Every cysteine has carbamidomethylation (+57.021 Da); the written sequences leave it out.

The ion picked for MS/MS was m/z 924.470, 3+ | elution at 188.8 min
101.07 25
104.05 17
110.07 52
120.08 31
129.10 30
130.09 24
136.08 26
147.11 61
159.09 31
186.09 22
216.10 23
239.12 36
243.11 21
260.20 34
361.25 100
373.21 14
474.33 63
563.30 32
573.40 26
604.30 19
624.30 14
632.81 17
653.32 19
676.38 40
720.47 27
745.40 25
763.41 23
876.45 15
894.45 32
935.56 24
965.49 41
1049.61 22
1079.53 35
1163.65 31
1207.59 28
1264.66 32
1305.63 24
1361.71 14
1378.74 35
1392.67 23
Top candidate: HTGPGLLSMANQGQNTNNSQFVITLK selected as M+1 90%
Molecular formula: C118H192N36O39S; Theoretical neutral mass: 2769.3868 Da; Intensity explained: 88%; Backbone bonds with an ion: 19 of 25; Source protein: E3 SUMO-protein ligase RanBP2 (RANBP2, P49792); Species: Homo sapiens
Marked peaks:
| m/z | ion |
|---|---|
| 147.11 | y1 |
| 260.20 | y2 |
| 361.25 | y3 |
| 474.33 | y4 |
| 573.40 | y5 |
| 720.47 | y6 |
| 935.56 | y8 |
| 1049.61 | y9 |
| 1163.65 | y10 |
| 1378.74 | y12 |
| 239.12 | b2 |
| 563.30 | b6 |
| 676.38 | b7 |
| 763.41 | b8 |
| 894.45 | b9 |
| 965.49 | b10 |
| 1079.53 | b11 |
| 1207.59 | b12 |
| 604.30 | b12^2 |
| 632.81 | b13^2 |
| 1392.67 | b14 |
| 129.10 | y1-H2O |
| 130.09 | y1-NH3 |
| 1361.71 | y12-NH3 |
| 745.40 | b8-H2O |
| 373.21 | b8-H2O^2 |
| 876.45 | b9-H2O |
| 186.09 | AN internal |
| 216.10 | NT internal |
| 243.11 | NQ internal |
| 101.07 | immonium Q |
| 104.05 | immonium M |
| 110.07 | immonium H |
| 120.08 | immonium F |

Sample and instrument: Sampled organism(s): Homo sapiens. Conditions of this sample: material: cells; extract: HLA class I bound peptides (immunoprecipitation); fraction: SCX fraction 3. Fragmentation by HCD.